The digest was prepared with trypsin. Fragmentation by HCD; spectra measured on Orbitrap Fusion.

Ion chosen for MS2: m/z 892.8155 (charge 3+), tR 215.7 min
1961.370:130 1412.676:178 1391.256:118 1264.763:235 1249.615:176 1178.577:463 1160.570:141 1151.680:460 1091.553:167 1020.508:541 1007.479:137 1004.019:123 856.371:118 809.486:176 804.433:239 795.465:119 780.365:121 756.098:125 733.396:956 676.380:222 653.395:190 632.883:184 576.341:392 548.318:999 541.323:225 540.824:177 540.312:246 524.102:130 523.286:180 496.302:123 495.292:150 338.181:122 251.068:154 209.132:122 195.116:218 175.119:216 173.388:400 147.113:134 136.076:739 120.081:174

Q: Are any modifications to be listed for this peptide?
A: Negative.

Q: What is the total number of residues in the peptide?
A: Peptide length = 27 residues.

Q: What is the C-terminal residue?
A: That is arginine (R).

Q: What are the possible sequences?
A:
* LGANAILGVSLAAIYASAESAGQPLYR 0.99

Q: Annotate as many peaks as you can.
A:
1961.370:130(?) 1412.676:178(y13) 1391.256:118(?) 1264.763:235(b14) 1249.615:176(y12) 1178.577:463(y11) 1160.570:141(y11-H2O) 1151.680:460(b13) 1091.553:167(y10) 1020.508:541(y9) 1007.479:137(?) 1004.019:123(y20-NH3^2) 856.371:118(?) 809.486:176(b9) 804.433:239(y7) 795.465:119(?) 780.365:121(?) 756.098:125(?) 733.396:956(y6) 676.380:222(y5) 653.395:190(b7) 632.883:184(?) 576.341:392(?) 548.318:999(y4) 541.323:225(?) 540.824:177(?) 540.312:246(b6) 524.102:130(?) 523.286:180(b6-NH3) 496.302:123(?) 495.292:150(?) 338.181:122(y2) 251.068:154(?) 209.132:122(?) 195.116:218(?) 175.119:216(y1) 173.388:400(?) 147.113:134(?) 136.076:739(imm(Y)) 120.081:174(?)

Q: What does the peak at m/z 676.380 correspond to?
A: The ion y5 gives the peak at m/z 676.380; it corresponds to the last 5 residues (QPLYR), charge 1+.